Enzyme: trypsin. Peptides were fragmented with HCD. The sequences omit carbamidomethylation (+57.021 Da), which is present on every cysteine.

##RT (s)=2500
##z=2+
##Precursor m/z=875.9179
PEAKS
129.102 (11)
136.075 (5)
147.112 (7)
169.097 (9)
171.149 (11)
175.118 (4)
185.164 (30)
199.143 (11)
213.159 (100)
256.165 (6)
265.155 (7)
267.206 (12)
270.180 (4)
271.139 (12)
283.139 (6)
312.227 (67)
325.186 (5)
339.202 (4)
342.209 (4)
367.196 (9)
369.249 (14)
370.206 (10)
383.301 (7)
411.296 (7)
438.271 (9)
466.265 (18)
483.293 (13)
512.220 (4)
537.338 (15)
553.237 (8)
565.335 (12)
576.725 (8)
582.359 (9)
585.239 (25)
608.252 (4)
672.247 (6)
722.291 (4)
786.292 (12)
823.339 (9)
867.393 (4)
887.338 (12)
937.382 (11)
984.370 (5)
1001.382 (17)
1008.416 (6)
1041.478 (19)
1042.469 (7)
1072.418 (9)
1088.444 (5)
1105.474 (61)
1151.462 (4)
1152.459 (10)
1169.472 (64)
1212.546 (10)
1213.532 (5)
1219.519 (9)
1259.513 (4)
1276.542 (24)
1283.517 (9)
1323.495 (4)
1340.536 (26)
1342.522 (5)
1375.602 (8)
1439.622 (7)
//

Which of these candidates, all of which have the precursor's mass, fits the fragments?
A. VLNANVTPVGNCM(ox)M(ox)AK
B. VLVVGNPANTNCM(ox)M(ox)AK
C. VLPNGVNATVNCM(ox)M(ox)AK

Answer: B

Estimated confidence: very strong
Fragment ions: 213.159 (b2), 312.227 (b3), 1169.472 (y10), 1105.474 (y10-CH4SO), 185.164 (a2), 1340.536 (y12), 585.239 (y10^2), 1276.542 (y12-CH4SO), 1001.382 (y8), 369.249 (internal LVVG), 786.292 (y6), 565.335 (b6-NH3), 271.139 (internal VGN), 887.338 (y7), 171.149 (internal VV-CO), 199.143 (internal VV), 937.382 (y8-CH4SO), 129.102 (y1-H2O), 370.206 (internal VVGN), 582.359 (b6), 823.339 (y7-CH4SO), 169.097 (internal PA), 1072.418 (y9), 1219.519 (y11-CH4SO), 1283.517 (y11), 576.725 (y10-NH3^2), 1375.602 (y13-CH4SO), 553.237 (y10-CH4SO^2), 383.301 (a4), 147.112 (y1), 411.296 (b4), 672.247 (y5), 1008.416 (y9-CH4SO), 256.165 (internal VVG), 283.139 (internal NPA), 722.291 (y6-CH4SO), 608.252 (y5-CH4SO), 512.220 (y4), 1151.462 (y10-H2O)